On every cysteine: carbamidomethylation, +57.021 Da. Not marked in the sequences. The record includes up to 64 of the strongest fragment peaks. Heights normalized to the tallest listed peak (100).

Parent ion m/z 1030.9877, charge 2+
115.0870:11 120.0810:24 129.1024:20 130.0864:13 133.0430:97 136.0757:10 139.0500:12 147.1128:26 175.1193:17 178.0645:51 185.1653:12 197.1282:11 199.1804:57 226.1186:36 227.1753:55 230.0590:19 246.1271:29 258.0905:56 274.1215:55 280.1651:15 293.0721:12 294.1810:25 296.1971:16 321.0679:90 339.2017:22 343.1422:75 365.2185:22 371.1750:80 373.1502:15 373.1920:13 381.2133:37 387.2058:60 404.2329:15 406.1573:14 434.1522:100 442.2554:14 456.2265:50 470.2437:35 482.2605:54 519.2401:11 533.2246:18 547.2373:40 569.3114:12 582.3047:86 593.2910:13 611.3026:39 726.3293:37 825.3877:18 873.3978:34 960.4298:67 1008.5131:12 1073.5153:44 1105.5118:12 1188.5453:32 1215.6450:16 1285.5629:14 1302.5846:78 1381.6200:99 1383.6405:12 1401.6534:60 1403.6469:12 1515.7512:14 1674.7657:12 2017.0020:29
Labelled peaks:
147.1128 y1
294.1810 y2
381.2133 y3
482.2605 y4
611.3026 y5
726.3293 y6
873.3978 y7
960.4298 y8
1073.5153 y9
1188.5453 y10
1302.5846 y11
1401.6534 y12
1674.7657 y14
227.1753 b2
387.2058 b3
547.2373 b4
129.1024 y1-H2O
130.0864 y1-NH3
593.2910 y5-H2O
1285.5629 y11-NH3
1383.6405 y12-H2O
199.1804 a2
519.2401 a4
373.1920 CIV internal
434.1522 LCC internal
533.2246 CCIV internal
120.0810 Imm-F
133.0430 Imm-C(cam)
Call: ILCCIVNDLSFDETSFK (99%)
PTMs: only the fixed ones | Chemical formula: C90H141N21O30S2 | Error: +0.7 ppm | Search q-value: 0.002 | Neutral mass: 2059.961 Da

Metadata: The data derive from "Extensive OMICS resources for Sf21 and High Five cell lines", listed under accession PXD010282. Organisms in this study: Spodoptera frugiperda and Trichoplusia ni. Protein digestion was performed with trypsin. Where isotope peaks gave a fragment's charge, it was converted to its singly charged m/z.